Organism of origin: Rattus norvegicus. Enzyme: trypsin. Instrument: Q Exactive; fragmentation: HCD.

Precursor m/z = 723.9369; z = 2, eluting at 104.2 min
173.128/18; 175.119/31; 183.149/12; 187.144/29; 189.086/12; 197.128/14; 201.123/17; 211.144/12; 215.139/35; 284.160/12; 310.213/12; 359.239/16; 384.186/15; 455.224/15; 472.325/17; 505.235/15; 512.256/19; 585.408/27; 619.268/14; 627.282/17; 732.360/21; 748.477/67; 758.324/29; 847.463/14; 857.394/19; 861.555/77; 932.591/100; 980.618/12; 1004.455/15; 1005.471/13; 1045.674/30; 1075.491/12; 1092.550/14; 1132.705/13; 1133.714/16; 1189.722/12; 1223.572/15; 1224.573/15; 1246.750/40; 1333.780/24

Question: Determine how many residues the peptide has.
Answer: Residue count: 14.

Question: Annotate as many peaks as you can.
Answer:
ion	m/z
y1 +R	175.119
y3 +AL	359.239
y4 +L	472.325
y5 +L	585.408
y6 +Y	748.477
y7 +L	861.555
y8 +A	932.591
y9 +L	1045.674
y10 +S	1132.705
y11 +G	1189.722
y12 +G	1246.750
y13 +S	1333.780
b2 +IS	201.123
b5-H2O	384.186
a2	173.128
y10+i	1133.714

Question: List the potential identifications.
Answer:
  ISGGSLALYLLALR - 0.99

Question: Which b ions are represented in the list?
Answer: b2.

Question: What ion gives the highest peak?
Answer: m/z 932.591: y8, the last 8 residues (ALYLLALR), charge 1+.

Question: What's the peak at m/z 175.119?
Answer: The identity of the m/z 175.119 peak is y1: the last residue (R), charge 1+.